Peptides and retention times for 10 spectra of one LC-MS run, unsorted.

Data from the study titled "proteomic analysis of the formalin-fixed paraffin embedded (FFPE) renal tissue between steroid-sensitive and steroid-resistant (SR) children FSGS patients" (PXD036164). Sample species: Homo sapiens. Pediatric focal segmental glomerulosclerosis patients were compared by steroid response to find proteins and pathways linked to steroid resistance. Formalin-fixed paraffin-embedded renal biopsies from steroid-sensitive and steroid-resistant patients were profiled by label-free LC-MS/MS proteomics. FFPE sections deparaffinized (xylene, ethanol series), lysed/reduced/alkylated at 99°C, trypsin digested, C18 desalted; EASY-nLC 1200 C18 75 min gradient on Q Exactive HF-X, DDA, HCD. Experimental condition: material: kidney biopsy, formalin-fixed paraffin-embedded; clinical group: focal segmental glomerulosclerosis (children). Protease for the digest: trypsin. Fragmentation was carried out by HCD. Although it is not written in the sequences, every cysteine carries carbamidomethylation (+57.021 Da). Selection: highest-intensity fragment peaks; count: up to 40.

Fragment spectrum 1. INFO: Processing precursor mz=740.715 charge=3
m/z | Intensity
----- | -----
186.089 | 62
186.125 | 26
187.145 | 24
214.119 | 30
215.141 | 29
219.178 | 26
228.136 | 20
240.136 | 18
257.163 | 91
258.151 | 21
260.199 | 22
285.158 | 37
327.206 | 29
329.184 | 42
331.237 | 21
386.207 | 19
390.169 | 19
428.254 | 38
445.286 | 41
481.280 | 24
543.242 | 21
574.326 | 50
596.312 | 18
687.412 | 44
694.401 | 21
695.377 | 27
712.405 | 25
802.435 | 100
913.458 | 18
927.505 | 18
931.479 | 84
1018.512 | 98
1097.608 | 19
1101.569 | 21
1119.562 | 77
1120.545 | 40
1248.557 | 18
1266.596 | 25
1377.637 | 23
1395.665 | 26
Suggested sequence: GAGVTLNVLEM[Oxidation]TSEDLENALK (0.99)
Identified fragments: 186.089 (b3), 186.125 (NV-CO internal), 187.145 (TL-CO internal), 214.119 (NV internal), 215.141 (TL internal), 228.136 (LN internal), 257.163 (a4), 260.199 (y2), 285.158 (b4), 327.206 (LNV internal), 329.184 (TLN internal), 331.237 (y3), 386.207 (b5), 390.169 (LEM[Oxidation] internal), 428.254 (y4-NH3), 481.280 (b6-H2O), 574.326 (y5), 596.312 (b7-NH3), 687.412 (y6), 695.377 (b8-NH3), 712.405 (b8), 802.435 (y7), 931.479 (y8), 1018.512 (y9), 1101.569 (b11), 1119.562 (y10), 1266.596 (y11), 1377.637 (y12-H2O)
Eluted at 70.9 min

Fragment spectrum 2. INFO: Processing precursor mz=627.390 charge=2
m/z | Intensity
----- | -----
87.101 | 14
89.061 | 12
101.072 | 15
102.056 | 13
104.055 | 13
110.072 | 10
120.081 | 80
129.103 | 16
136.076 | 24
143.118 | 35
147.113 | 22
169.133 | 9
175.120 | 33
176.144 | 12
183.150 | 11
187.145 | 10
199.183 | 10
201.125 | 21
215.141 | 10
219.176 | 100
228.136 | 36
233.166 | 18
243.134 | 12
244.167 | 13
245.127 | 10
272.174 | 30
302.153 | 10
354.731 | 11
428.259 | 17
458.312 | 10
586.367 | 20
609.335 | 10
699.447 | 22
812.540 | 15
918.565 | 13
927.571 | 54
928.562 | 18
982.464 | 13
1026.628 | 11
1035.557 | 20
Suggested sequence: GGLVDLLQVLAR (0.99)
Identified fragments: 101.072 (immonium Q), 175.120 (y1), 228.136 (b3), 458.312 (y4), 586.367 (y5), 699.447 (y6), 812.540 (y7), 927.571 (y8), 1026.628 (y9)
Eluted at 72.6 min

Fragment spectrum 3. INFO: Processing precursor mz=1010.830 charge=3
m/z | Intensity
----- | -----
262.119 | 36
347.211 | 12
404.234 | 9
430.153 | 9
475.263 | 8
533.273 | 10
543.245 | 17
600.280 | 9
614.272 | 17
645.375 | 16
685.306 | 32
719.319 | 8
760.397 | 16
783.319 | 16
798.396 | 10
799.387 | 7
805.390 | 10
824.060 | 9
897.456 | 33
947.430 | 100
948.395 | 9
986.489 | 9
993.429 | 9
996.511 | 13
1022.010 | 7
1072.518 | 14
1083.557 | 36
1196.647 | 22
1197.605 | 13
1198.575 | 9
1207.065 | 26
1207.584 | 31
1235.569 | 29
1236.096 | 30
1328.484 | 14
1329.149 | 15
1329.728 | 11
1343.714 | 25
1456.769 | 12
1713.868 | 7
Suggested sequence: GGFLGEGPGDTAEEEQLFLSVHDAVQTAR (0.99)
Identified fragments: 262.119 (b3), 475.263 (y4), 533.273 (y10-H2O++), 600.280 (b7-H2O), 645.375 (y6), 760.397 (y7), 897.456 (y8), 986.489 (y17++), 996.511 (y9), 1022.010 (y18++), 1072.518 (y19++), 1083.557 (y10), 1196.647 (y11), 1198.575 (y22-NH3++), 1207.065 (y22++), 1343.714 (y12), 1456.769 (y13), 1713.868 (y15)
Eluted at 61.5 min

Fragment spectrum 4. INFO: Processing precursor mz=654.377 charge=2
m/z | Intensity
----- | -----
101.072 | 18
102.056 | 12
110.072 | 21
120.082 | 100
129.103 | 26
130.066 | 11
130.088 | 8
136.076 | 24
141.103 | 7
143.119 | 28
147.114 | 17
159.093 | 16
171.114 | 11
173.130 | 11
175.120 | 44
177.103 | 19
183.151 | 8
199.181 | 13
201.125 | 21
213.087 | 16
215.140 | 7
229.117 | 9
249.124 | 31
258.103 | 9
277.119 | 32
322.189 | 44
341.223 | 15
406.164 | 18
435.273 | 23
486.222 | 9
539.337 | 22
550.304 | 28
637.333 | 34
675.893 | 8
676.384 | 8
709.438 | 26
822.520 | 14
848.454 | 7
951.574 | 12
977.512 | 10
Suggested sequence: DLQEIGIPLGPR (0.99)
Identified fragments: 101.072 (immonium Q), 102.056 (immonium E), 175.120 (y1), 201.125 (a2), 229.117 (b2), 486.222 (b4), 539.337 (y5), 709.438 (y7), 822.520 (y8), 848.454 (b8-H2O), 951.574 (y9)
Eluted at 47.0 min

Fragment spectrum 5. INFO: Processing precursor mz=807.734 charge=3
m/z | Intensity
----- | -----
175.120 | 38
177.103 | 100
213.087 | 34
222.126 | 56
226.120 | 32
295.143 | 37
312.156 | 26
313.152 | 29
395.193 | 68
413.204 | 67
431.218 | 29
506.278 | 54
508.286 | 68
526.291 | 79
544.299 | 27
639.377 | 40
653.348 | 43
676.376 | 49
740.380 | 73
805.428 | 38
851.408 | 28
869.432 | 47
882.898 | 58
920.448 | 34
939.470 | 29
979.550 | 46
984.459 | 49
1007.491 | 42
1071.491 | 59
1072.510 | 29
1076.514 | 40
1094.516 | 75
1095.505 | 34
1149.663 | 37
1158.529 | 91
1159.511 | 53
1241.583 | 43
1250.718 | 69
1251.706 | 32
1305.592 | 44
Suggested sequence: ETVTILPGASFFSSDESFAM[Oxidation]IR (0.99)
Identified fragments: 175.120 (y1), 213.087 (b2-H2O), 226.120 (PGA internal), 312.156 (b3-H2O), 313.152 (PGAS internal), 413.204 (b4-H2O), 431.218 (b4), 506.278 (y4), 526.291 (b5-H2O), 544.299 (b5), 639.377 (b6-H2O), 653.348 (y5), 740.380 (y6), 805.428 (y7-CH4SO), 851.408 (y7-H2O), 869.432 (y7), 882.898 (y16++), 984.459 (y8), 1007.491 (y9-CH4SO), 1071.491 (y9), 1094.516 (y10-CH4SO), 1158.529 (y10), 1241.583 (y11-CH4SO), 1305.592 (y11)
Eluted at 69.8 min

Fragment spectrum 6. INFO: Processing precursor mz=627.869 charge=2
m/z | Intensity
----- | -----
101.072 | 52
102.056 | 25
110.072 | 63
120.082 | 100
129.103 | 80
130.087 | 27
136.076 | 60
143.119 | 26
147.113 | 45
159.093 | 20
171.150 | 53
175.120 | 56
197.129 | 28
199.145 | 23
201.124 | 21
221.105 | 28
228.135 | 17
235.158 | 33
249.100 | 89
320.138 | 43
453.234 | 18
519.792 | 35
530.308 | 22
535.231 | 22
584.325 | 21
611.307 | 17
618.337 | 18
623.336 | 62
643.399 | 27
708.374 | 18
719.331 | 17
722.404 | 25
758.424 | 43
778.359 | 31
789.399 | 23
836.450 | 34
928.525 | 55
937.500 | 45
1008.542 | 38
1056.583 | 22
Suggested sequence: VVQGIDLNQIR (0.99)
Identified fragments: 101.072 (immonium Q), 171.150 (a2), 175.120 (y1), 199.145 (b2), 519.792 (y9-H2O++), 530.308 (y4), 643.399 (y5), 758.424 (y6), 928.525 (y8), 1056.583 (y9)
Eluted at 28.5 min

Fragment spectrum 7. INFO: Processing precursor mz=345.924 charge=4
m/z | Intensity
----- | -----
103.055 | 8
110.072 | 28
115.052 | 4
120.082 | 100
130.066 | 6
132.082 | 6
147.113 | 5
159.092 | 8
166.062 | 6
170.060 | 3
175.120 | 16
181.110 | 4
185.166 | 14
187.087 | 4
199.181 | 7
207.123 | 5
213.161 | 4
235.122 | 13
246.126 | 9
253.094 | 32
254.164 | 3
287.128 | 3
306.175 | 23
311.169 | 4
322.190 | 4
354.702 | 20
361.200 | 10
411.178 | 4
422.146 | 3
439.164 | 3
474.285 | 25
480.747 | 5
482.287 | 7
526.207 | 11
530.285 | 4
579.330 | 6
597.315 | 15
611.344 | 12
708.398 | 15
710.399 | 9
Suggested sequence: FSWHDPHLWR (0.99)
Identified fragments: 110.072 (immonium H), 120.082 (immonium F), 159.092 (immonium W), 175.120 (y1), 235.122 (PH internal), 253.094 (HD internal), 306.175 (y4++), 354.702 (y5++), 361.200 (y2), 411.178 (SWH internal), 474.285 (y3), 480.747 (y7++), 526.207 (SWHD internal), 611.344 (y4), 708.398 (y5)
Eluted at 28.3 min

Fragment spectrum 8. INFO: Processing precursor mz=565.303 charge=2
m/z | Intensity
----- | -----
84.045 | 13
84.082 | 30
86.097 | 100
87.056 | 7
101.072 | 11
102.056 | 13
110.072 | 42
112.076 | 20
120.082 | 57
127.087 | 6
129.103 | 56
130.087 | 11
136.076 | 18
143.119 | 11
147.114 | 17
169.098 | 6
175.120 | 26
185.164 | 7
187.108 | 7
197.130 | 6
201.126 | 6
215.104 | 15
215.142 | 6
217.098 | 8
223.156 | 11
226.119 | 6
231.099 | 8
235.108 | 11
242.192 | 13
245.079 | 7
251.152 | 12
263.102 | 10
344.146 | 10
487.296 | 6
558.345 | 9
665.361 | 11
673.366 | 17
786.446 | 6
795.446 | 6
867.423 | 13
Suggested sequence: VDEIDAAIQR (0.99)
Identified fragments: 84.045 (immonium E-H2O), 86.097 (immonium L/I), 101.072 (immonium Q), 102.056 (immonium E), 175.120 (y1), 187.108 (a2), 215.104 (b2), 344.146 (b3), 487.296 (y4), 558.345 (y5), 673.366 (y6), 786.446 (y7)
Eluted at 20.4 min

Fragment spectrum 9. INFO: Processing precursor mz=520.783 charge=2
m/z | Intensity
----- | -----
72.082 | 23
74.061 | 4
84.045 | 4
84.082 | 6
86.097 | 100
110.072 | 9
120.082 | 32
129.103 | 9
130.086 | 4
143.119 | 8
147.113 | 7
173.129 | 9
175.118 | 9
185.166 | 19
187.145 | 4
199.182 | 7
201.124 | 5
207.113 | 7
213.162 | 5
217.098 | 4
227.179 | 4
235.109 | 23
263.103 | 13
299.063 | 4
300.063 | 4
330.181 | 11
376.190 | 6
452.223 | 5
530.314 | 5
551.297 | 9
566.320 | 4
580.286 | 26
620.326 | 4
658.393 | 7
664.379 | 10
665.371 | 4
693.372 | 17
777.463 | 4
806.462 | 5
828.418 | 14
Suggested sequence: FSIIGFSNR (0.99)
Identified fragments: 86.097 (immonium L/I), 120.082 (immonium F), 173.129 (SI-CO internal), 175.118 (y1), 199.182 (II-CO internal), 201.124 (SI internal), 207.113 (a2), 217.098 (b2-H2O), 227.179 (II internal), 235.109 (b2), 330.181 (b3-H2O), 376.190 (y3), 580.286 (y5), 665.371 (b6), 693.372 (y6), 806.462 (y7)
Eluted at 39.3 min

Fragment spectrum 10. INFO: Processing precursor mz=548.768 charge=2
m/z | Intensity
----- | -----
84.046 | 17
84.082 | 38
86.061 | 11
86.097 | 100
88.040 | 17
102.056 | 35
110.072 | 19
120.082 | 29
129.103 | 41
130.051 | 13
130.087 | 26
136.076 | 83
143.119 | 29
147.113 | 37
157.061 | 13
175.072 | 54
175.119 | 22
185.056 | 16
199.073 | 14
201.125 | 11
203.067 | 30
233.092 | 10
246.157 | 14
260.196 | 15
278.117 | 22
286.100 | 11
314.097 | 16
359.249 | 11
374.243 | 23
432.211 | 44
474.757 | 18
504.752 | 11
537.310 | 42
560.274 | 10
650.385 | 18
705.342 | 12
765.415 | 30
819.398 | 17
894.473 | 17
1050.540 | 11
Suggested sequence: DSEDIYNLK (0.99)
Identified fragments: 84.046 (immonium E-H2O), 84.082 (immonium K-NH3), 86.097 (immonium L/I), 88.040 (a1), 102.056 (immonium E), 129.103 (y1-H2O), 130.087 (y1-NH3), 136.076 (immonium Y), 147.113 (y1), 175.072 (a2), 185.056 (b2-H2O), 203.067 (b2), 260.196 (y2), 278.117 (YN internal), 314.097 (b3-H2O), 374.243 (y3), 537.310 (y4), 650.385 (y5), 765.415 (y6), 894.473 (y7)
Eluted at 20.9 min